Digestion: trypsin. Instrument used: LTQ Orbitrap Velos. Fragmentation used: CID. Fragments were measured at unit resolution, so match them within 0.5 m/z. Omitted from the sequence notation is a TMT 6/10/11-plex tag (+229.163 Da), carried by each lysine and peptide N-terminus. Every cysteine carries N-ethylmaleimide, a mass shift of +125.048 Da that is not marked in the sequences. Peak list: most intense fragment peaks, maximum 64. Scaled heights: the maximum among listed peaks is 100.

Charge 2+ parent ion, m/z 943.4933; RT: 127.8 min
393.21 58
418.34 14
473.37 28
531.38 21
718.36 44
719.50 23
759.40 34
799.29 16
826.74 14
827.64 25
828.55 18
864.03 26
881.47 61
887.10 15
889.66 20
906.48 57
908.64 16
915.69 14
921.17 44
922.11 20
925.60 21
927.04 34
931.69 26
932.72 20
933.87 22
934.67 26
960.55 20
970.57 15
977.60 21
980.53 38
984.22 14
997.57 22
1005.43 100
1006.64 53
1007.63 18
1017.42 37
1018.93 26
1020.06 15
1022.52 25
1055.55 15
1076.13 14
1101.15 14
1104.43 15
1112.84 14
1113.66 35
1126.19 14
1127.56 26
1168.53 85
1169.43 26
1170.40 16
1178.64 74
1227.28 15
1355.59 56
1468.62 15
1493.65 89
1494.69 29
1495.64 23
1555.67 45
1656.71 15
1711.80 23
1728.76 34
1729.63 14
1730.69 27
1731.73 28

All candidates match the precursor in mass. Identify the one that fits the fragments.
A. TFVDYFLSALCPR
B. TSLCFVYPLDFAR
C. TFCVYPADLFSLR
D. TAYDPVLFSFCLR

B, which is TSLCFVYPLDFAR. Counting the matched b and y ions gives 2 for A, 16 for B, 2 for C and 2 for D.

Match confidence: 99%
Fragment annotation: y3 (393.21); b2 (418.34); b3 (531.38); y6 (718.36); y6 isotope (719.50); b4 (759.40); y7 (881.47); b5 (906.48); precursor-H2O++ (934.67); y8 (980.53); b6 (1005.43); y9 (1127.56); b7 (1168.53); b7 isotope (1169.43); y10 (1355.59); y11 (1468.62); b10 (1493.65); b10 isotope (1494.69); y12 (1555.67); b12 (1711.80)